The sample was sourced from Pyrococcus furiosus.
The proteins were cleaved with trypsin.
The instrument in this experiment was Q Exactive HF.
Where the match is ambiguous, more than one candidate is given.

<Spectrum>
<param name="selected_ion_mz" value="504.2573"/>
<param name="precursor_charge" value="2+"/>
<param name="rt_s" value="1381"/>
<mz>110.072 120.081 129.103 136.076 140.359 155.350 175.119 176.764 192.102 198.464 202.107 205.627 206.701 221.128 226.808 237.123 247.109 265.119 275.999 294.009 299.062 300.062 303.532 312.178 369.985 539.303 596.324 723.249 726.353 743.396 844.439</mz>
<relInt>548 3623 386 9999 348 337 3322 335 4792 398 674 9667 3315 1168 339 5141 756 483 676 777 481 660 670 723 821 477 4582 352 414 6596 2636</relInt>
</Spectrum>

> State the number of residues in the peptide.
8 residues long.

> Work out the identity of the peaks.
imm(H) at 110.07 | imm(F) at 120.08 | imm(Y) at 136.08 | y_1 at 175.12 | a_2 at 237.12 | b_2-H2O at 247.11 | b_2 at 265.12 | y_2 at 312.18 | y_4 at 539.30 | y_5 at 596.32 | y_6 at 743.40 | y_7 at 844.44

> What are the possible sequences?
YTFGNIHR
Posterior probability: 0.99

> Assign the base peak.
m/z 136.076 represents imm(Y), namely the immonium ion of tyrosine.